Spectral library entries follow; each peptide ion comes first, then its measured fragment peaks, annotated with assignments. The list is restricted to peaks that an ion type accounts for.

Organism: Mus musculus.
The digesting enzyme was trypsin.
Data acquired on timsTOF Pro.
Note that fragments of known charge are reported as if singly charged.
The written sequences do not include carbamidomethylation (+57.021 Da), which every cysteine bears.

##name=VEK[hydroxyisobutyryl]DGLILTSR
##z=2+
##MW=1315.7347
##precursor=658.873
Ion m/z	relative abundance (%)	Ion
262.154	1	y2
363.198	2	y3
443.250	4	b3
476.282	5	y4
558.274	5	b4
589.366	5	y5
615.296	1	b5
710.370	2	b6-H2O
728.379	3	b6
759.474	6	y7
841.469	5	b7
874.500	12	y8
1088.628	9	y9
1089.632	10	y9 13C
1199.653	1	y10-H2O
1217.669	4	y10
1316.735	100	precursor
Confidence: 90%

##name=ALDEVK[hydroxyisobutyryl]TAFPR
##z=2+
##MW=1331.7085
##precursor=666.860
Ion m/z	relative abundance (%)	Ion
272.171	5	y2
419.240	7	y3
429.197	5	b4
452.760	1	y7^2
490.275	7	y4
508.281	1	y8-H2O^2
517.290	3	y8^2
528.263	6	b5
591.324	20	y5
714.399	3	a6
742.397	2	b6
805.453	32	y6
843.440	4	b7
886.505	3	y7-H2O
904.521	21	y7
1033.573	3	y8
1061.541	1	b9
1130.577	5	y9-H2O
1148.592	39	y9
1261.675	17	y10
1332.712	100	precursor
Confidence: 90%